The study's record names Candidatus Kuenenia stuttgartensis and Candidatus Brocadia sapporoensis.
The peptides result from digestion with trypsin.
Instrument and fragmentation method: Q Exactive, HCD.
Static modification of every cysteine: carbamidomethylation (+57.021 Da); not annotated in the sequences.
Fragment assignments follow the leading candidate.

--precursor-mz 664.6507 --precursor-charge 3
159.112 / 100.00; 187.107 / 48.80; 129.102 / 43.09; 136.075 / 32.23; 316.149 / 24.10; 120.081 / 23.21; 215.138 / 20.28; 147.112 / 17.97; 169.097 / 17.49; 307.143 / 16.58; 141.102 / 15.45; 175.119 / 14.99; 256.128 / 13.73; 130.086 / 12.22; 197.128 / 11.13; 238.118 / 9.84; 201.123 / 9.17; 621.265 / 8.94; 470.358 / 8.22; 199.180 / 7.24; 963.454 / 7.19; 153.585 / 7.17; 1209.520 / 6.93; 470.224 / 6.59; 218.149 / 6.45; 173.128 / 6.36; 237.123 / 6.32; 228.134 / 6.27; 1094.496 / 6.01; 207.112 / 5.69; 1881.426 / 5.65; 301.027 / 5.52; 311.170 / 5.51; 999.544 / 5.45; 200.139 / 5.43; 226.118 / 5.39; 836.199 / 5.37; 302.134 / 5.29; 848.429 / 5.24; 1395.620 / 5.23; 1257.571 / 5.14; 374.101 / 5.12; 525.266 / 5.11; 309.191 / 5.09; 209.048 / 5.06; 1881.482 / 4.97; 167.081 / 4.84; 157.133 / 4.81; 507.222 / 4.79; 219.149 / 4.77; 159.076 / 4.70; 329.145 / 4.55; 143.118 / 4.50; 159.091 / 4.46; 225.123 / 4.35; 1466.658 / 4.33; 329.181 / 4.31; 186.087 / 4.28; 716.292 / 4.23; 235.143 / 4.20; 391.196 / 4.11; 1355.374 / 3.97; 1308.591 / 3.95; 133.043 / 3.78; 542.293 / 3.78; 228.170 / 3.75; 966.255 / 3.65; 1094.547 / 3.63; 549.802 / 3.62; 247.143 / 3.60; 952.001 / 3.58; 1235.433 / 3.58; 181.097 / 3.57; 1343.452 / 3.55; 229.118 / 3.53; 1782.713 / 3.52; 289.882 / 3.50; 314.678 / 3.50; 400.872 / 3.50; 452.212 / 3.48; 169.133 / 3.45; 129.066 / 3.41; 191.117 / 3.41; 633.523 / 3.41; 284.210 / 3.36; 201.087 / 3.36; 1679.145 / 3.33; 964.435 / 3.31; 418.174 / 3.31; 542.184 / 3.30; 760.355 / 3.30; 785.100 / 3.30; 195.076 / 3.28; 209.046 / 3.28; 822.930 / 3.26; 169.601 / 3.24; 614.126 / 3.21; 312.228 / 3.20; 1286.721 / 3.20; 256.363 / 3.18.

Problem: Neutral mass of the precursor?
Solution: From (m/z − 1.00728) × 3 we get 1990.930 Da.

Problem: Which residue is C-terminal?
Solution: K, lysine.

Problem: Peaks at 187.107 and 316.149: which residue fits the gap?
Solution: Spacing 129.042 -> glutamate (E), residue mass 129.043.

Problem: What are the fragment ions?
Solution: 147.112 is y1; 307.143 is y2; 507.222 is y4; 621.265 is y5; 848.429 is y7; 963.454 is y8; 1094.496 is y9; 1209.520 is y10; 1308.591 is y11; 1395.620 is y12; 1466.658 is y13; 187.107 is b2; 316.149 is b3; 129.102 is y1-H2O; 130.086 is y1-NH3; 418.174 is y3-H2O; 302.134 is y5-H2O++; 169.097 is b2-H2O; 159.112 is a2; 238.118 is int. PAS-H2O; 256.128 is int. PAS; 470.224 is int. PASVD; 133.043 is imm(C(cam))

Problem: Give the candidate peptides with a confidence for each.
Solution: SVELPASVDMDKVNAECK
Probability correct: 99%

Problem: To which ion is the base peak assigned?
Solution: The ion observed at m/z 159.112 is a2. It represents the first 2 residues (SV), charge 1+, minus CO.

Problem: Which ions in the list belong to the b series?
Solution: b2 and b3.

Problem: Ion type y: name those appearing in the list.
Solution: y1, y2, y4, y5, y7, y8, y9, y10, y11, y12 and y13.